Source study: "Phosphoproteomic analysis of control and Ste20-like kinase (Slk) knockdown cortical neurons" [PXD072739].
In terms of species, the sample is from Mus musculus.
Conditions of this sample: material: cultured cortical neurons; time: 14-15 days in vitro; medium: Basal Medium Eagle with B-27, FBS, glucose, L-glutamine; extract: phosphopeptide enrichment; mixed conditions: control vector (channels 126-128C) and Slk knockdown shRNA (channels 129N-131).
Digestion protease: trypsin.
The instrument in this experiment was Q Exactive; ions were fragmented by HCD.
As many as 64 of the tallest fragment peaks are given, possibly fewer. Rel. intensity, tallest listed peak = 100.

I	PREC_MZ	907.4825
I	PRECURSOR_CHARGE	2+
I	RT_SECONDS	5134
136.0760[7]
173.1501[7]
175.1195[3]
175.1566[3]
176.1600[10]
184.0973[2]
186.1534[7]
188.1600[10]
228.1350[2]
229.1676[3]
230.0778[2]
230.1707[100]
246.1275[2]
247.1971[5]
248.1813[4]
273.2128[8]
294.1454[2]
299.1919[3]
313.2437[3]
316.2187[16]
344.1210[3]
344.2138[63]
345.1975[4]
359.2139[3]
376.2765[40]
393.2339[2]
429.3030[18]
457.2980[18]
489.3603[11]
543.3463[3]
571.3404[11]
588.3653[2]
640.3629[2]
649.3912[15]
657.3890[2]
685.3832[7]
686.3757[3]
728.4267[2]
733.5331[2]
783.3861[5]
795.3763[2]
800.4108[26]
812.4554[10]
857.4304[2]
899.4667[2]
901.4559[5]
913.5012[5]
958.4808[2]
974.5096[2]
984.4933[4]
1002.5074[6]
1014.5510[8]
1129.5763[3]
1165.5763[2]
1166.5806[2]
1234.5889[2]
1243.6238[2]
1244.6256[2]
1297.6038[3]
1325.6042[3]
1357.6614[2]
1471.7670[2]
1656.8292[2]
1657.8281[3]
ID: [TMT6plex]-NINNDTTYC[Carbamidomethyl]IK[TMT6plex] (99%)
Mods: a TMT 6/10/11-plex tag on the N-terminus, carbamidomethylation on C9 and a TMT 6/10/11-plex tag on K11; Molecular formula: C72[13C]8H130N18[15N]2O25S; Monoisotopic mass: 1812.9446 Da; Error: +3.2 ppm; Share of listed intensity explained: 79%; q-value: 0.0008; Taxon: Mus musculus; Observed mass: 1812.950 Da; Order not shown by the fragments: none
Ion assignments: 376.2765 (y1) | 489.3603 (y2) | 649.3912 (y3) | 812.4554 (y4) | 913.5012 (y5) | 1014.5510 (y6) | 1129.5763 (y7) | 1243.6238 (y8) | 1357.6614 (y9) | 344.2138 (b1) | 457.2980 (b2) | 571.3404 (b3) | 685.3832 (b4) | 800.4108 (b5) | 901.4559 (b6) | 1002.5074 (b7) | 1165.5763 (b8) | 1325.6042 (b9) | 783.3861 (b5-NH3) | 984.4933 (b7-H2O) | 316.2187 (a1) | 429.3030 (a2) | 543.3463 (a3) | 657.3890 (a4) | 974.5096 (a7) | 1297.6038 (a9) | 228.1350 (int(IN)) | 230.0778 (int(ND)) | 344.1210 (int(NND)) | 136.0760 (Y immonium) | 230.1707 (intact tag) | 1166.5806 (b8 iso1) | 1244.6256 (y8 iso1)